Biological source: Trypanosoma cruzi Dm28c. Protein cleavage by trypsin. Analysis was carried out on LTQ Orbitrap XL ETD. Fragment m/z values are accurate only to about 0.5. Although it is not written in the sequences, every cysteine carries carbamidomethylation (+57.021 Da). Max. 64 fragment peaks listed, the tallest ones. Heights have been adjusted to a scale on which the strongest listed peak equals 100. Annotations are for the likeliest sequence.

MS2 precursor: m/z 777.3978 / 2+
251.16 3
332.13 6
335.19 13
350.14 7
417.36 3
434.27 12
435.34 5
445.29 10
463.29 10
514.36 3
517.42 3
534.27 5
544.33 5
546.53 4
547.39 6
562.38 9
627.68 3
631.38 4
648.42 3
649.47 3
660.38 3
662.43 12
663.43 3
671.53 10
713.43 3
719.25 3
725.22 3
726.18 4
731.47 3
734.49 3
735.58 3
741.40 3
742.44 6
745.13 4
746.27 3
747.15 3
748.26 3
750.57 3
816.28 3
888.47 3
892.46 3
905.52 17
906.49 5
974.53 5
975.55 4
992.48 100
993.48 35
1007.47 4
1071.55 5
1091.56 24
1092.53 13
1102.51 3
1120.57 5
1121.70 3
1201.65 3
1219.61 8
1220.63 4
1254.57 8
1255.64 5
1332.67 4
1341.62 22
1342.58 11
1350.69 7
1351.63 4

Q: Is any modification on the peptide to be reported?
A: None to report.

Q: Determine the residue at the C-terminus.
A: K, that is, lysine.

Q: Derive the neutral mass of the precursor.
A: 1552.781 Da, found by subtracting 1.00728 from the m/z and multiplying the difference by 2.

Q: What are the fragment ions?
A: y(3) (335.19), y(4) (434.27), y(5) (547.39), y(6) (662.43), y(8) (905.52), y(9) (992.48), y(10) (1091.56), y(11) (1254.57), y(12) (1341.62), y(12)++ (671.53), b(4) (463.29), b(5) (562.38), b(6) (649.47), b(8) (892.46), b(9) (1007.47), b(10) (1120.57), b(11) (1219.61), b(12) (1350.69), y(8)-NH3 (888.47), y(9)-H2O (974.53), b(4)-H2O (445.29), b(5)-H2O (544.33), b(6)-H2O (631.38), b(10)-H2O (1102.51), b(11)-H2O (1201.65), b(12)-H2O (1332.67), a(5) (534.27), y(6) isotope (663.43), y(8) isotope (906.49), y(9) isotope (993.48), y(10) isotope (1092.53), b(10) isotope (1121.70), b(11) isotope (1220.63), y(11) isotope (1255.64), y(12) isotope (1342.58), b(12) isotope (1351.63)

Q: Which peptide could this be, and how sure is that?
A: LVSYVSQDDIVMGK
Certainty: confident